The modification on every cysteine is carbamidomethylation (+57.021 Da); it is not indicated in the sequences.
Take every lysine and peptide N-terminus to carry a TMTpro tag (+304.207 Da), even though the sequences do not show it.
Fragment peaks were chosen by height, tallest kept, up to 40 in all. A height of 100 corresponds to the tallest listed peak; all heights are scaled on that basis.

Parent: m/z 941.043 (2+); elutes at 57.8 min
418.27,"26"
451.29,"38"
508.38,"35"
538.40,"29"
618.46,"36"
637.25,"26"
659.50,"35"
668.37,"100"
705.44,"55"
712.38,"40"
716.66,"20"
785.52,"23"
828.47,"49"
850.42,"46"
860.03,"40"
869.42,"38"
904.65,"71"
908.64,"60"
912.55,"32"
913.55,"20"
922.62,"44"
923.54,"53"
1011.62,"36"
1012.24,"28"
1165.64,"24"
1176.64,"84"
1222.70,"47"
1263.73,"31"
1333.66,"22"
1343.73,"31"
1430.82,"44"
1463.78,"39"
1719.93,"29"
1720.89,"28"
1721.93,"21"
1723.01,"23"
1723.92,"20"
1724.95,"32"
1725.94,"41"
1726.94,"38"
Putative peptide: ILQGPCEQISK
ID confidence: confident
Modified residues: only the fixed ones
Intensity explained: 29%
Backbone bonds with an ion: 6 of 10
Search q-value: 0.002
Protein: Ras association domain-containing protein 2 (RASSF2, P50749)
Position in protein: 246-256
Protein's organism: Homo sapiens
Measured neutral mass: 1880.071 Da
Ions assigned: 418.27 [b1]; 451.29 [y1]; 538.40 [y2]; 659.50 [b3]; 716.66 [b4]; 785.52 [a5]; 908.64 [y5]; 1165.64 [y7]; 1222.70 [y8]; 1333.66 [y9-17]; 1343.73 [b9]; 1430.82 [b10]; 1463.78 [y10]

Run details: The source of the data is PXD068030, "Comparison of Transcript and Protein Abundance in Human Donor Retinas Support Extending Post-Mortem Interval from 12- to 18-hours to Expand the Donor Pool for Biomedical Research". Sample origin: Homo sapiens. Sample conditions: material: retina (macular punch inferior to fovea); mixed in multiplex: post-mortem interval 12 h and 18 h, 7 donors; fraction: high pH fraction 30% acetonitrile. The digestion used trypsin. MS instrument: Orbitrap Eclipse | fragmentation: CID. Fragment tolerance: 0.5 m/z.